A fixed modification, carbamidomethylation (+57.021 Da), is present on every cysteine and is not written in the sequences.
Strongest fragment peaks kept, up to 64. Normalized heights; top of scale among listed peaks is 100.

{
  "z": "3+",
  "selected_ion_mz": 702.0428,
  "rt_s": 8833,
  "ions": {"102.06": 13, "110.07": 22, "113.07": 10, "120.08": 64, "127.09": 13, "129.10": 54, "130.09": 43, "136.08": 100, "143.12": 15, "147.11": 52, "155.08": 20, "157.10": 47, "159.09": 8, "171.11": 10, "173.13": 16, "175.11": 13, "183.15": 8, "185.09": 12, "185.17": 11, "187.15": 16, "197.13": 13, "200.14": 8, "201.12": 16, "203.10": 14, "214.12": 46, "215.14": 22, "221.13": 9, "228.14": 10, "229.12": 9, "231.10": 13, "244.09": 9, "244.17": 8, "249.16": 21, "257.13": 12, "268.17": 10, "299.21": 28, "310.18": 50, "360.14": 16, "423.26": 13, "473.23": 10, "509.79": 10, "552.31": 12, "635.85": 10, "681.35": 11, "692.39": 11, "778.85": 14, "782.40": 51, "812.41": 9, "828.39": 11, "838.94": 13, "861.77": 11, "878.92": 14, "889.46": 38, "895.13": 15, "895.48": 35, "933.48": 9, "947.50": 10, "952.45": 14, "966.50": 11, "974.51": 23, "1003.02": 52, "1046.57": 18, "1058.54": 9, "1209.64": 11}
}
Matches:
1. VGGLTYREGLYITEEIYK - 99%
Calculated mass: 2103.0888 Da; Mass error: +8.4 ppm; Intensity explained: 62%; Neutral mass: 2103.107 Da; Residues the ladder does not order: Y6-G9
What each peak is: imm. Y at 136.08; a2 at 129.10; y17(2+) at 1003.02; y1 at 147.11; y6 at 782.40; y2 at 310.18; b2 at 157.10; b3 at 214.12; y1-NH3 at 130.09; y14(2+) at 889.46; y7 at 895.48; y16(2+) at 974.51; int LT at 215.14; b10 at 1046.57; int TEE at 360.14; int LT-CO at 187.15; int GL-CO at 143.12; y3 at 423.26; imm. E at 102.06; y13(2+) at 838.94; int LT-H2O at 197.13; y4 at 552.31; y5 at 681.35; b11 at 1209.64; int GGL at 228.14; int ITEE at 473.23; int GL at 171.11; b9 at 933.48; y8 at 1058.54

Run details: Species of origin: Homo sapiens. Sample details: method: Q Exactive, LC-MS/MS. The spectra were recorded with HCD fragmentation.